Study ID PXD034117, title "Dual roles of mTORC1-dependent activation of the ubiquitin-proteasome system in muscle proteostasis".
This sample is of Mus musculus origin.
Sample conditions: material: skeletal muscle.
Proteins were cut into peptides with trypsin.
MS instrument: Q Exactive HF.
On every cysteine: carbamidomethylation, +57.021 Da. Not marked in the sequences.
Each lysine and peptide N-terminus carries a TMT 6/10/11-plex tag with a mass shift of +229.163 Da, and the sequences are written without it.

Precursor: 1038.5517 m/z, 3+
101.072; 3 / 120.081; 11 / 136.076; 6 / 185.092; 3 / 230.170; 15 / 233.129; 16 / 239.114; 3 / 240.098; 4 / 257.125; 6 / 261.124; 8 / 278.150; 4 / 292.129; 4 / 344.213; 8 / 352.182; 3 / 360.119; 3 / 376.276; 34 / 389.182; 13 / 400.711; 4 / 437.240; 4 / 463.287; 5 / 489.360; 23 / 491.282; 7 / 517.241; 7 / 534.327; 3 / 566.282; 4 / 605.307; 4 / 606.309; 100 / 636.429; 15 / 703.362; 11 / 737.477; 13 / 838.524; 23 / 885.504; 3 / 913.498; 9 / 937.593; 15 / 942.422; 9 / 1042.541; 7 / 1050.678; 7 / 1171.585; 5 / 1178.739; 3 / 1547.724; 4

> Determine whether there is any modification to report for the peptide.
No, none.

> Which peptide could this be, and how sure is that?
{"NFDPPIEEFNDPYQQLVTTFIK": "secure, 99%"}

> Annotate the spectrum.
* 376.28 = y1
* 489.36 = y2
* 636.43 = y3
* 737.48 = y4
* 838.52 = y5
* 937.59 = y6
* 1050.68 = y7
* 1178.74 = y8
* 344.21 = b1
* 491.28 = b2
* 606.31 = b3
* 703.36 = b4
* 913.50 = b6
* 1042.54 = b7
* 1171.59 = b8
* 1547.72 = b11
* 463.29 = a2
* 885.50 = a6
* 233.13 = internal-PY-CO
* 257.13 = internal-QQ
* 261.12 = internal-PY
* 292.13 = internal-YQ
* 389.18 = internal-PYQ
* 437.24 = internal-PPIE
* 517.24 = internal-PYQQ
* 566.28 = internal-PPIEE
* 101.07 = Imm-Q
* 120.08 = Imm-F
* 136.08 = Imm-Y
* 230.17 = whole tag

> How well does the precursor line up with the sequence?
Error +5.4 ppm vs. calculated m/z 1038.5460.

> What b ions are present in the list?
b1, b2, b3, b4, b6, b7, b8 and b11.

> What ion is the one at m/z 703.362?
The identity of the m/z 703.362 peak is b4: the first 4 residues (NFDP), charge 1+.